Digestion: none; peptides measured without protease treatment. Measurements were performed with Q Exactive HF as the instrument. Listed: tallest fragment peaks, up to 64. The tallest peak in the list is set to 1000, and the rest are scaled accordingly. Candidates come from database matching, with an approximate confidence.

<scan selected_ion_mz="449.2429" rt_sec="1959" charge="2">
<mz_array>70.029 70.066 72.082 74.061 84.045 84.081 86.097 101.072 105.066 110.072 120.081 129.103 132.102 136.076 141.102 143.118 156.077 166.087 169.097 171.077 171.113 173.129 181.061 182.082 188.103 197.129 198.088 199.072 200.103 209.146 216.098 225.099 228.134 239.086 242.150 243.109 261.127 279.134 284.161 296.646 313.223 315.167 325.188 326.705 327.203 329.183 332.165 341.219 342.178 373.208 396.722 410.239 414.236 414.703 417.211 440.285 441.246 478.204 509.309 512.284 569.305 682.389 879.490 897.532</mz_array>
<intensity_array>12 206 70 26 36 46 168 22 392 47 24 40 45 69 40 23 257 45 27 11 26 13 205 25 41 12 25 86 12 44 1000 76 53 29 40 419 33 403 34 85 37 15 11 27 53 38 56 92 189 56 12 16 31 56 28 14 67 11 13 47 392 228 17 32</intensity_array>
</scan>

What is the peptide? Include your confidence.
SQIGAVVSH
Estimated confidence: 99%
Alternatives: none

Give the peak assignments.
b(2)+ (216.098) | y(2)+ (243.109) | y(6)+ (569.305) | y(1)+ (156.077) | y(7)+ (682.389) | y(3)+ (342.178) | imm L/I (86.097) | int(IGAV) (341.219) | b(2)-NH3+ (199.072) | y(2)-H2O+ (225.099) | imm V (72.082) | y(4)+ (441.246) | int(GAV) (228.134) | int(GAVV) (327.203) | imm H (110.072) | y(5)+ (512.284) | a(2)+ (188.103) | int(QI) (242.150) | b(3)+ (329.183) | imm Q-NH3 (84.045) | int(IG) (171.113) | b(2)-H2O+ (198.088) | int(IG-CO) (143.118) | imm Q (101.072) | y(8)-H2O++ (396.722)

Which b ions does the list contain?
b2 and b3.

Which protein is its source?
Pyridoxine-5'-phosphate oxidase (PNPO, Q9NVS9), residues 165 to 173.

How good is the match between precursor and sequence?
The theoretical value, m/z 449.2431, yields a relative error of -0.4 ppm.